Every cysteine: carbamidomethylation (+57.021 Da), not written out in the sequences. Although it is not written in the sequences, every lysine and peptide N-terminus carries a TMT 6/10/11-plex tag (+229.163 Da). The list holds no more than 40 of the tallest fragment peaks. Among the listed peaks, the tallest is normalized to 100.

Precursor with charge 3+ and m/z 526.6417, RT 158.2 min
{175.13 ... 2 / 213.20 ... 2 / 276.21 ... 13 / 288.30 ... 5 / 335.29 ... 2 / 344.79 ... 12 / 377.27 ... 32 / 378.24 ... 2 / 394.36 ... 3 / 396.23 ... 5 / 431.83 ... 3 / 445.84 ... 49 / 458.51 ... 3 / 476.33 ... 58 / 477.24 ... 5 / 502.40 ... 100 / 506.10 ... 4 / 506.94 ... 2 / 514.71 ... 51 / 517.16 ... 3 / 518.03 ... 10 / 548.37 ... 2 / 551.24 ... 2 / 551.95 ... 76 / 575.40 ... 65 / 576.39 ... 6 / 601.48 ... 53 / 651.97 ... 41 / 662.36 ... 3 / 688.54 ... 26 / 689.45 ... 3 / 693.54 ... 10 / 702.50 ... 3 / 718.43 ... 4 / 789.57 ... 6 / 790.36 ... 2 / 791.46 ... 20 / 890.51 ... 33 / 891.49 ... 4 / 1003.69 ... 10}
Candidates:
1. VGFEEVIVVTTR | firm
Modified residues: only the fixed ones
Elemental formula: C69[13C]4H121N16[15N]O21
Mass error: +0.3 ppm
Matched intensity: 87%
Cleavages seen: 8 of 11
Organism: Homo sapiens
Order not shown by the fragments: V1-E4
Peak assignments:
{175.13 ... 2 = y1 / 213.20 ... 2 = ? / 276.21 ... 13 = y2 / 288.30 ... 5 = y5++ / 335.29 ... 2 = ? / 344.79 ... 12 = y6++ / 377.27 ... 32 = y3 / 378.24 ... 2 = y3 isotope / 394.36 ... 3 = y7++ / 396.23 ... 5 = b5++ / 431.83 ... 3 = ? / 445.84 ... 49 = b6++ / 458.51 ... 3 = ? / 476.33 ... 58 = y4 / 477.24 ... 5 = y4 isotope / 502.40 ... 100 = b7++ / 506.10 ... 4 = ? / 506.94 ... 2 = ? / 514.71 ... 51 = ? / 517.16 ... 3 = ? / 518.03 ... 10 = ? / 548.37 ... 2 = ? / 551.24 ... 2 = ? / 551.95 ... 76 = b8++ / 575.40 ... 65 = y5 / 576.39 ... 6 = y5 isotope / 601.48 ... 53 = b9++ / 651.97 ... 41 = b10++ / 662.36 ... 3 = b4 / 688.54 ... 26 = y6 / 689.45 ... 3 = y6 isotope / 693.54 ... 10 = b11-H2O++ / 702.50 ... 3 = b11++ / 718.43 ... 4 = ? / 789.57 ... 6 = ? / 790.36 ... 2 = ? / 791.46 ... 20 = b5 / 890.51 ... 33 = b6 / 891.49 ... 4 = b6 isotope / 1003.69 ... 10 = b7}

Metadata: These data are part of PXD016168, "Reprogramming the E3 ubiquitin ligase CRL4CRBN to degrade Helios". Taxon: Homo sapiens. Conditions of this sample: run type: fraction series; strain: Jurkat; material: cells; health: T-cell acute lymphoblastic leukemia cell line; time: 4 hours; tmt channels: vehicle (DMSO) x3, ALV1 1 µM, ALV2 1 µM; fraction: 15. The proteins had been digested by trypsin. Fragmentation was carried out by CID, with Orbitrap Fusion Lumos as the instrument. MS2 resolution: low (0.5 m/z tolerance).